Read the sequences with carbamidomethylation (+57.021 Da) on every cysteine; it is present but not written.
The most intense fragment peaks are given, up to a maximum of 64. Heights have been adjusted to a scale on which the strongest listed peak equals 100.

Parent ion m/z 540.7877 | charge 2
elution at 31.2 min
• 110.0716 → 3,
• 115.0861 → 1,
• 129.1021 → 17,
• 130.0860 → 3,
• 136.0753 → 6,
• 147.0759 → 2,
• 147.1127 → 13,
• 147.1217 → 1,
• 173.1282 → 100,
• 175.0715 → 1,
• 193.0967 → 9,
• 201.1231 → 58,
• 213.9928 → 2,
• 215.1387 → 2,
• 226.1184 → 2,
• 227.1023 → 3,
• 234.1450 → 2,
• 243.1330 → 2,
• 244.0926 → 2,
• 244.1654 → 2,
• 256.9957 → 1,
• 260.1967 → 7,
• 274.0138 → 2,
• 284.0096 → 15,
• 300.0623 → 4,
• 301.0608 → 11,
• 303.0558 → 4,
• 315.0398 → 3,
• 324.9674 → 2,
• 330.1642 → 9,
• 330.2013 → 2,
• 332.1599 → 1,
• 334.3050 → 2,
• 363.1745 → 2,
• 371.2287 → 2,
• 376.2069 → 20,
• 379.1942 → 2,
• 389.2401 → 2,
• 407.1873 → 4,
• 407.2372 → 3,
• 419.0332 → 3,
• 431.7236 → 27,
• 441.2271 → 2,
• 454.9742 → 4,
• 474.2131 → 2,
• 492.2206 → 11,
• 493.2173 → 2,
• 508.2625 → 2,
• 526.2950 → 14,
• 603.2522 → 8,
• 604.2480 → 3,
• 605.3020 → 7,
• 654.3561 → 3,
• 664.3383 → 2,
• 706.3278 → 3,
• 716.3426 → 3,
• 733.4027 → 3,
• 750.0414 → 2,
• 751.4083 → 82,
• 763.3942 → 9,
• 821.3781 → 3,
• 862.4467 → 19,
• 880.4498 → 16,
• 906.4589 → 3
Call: SLEPQHELK [99%]
Elemental formula: C47H77N13O16 | Error: -0.3 ppm | Explained intensity: 76% | Protein match: Vesicle-associated membrane protein-associated protein B/C (VAPB, O95292) | Location: 9-17 | Organism: Homo sapiens | Measured neutral mass: 1079.561 Da | Order not shown by the fragments: S1-L2
Fragment matches:
ion	m/z
a2	173.1282
y6	751.4083
b2	201.1231
y7-H2O^2+	431.7236
y6^2+	376.2069
y7-H2O	862.4467
y1-H2O	129.1021
y7	880.4498
y4	526.2950
y1	147.1127
internal EPQH	492.2206
b3	330.1642
internal PQHEL	605.3020
y2	260.1967
y5	654.3561
internal EP	227.1023
y1-NH3	130.0860
y6-H2O	733.4027
b7	821.3781
imm(H)	110.0716
internal PQH	363.1745
internal PQ	226.1184
y3	389.2401
internal LE	243.1330
y3-H2O	371.2287
internal LE-CO	215.1387

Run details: Source organism: Homo sapiens. Which fragmentation method? HCD.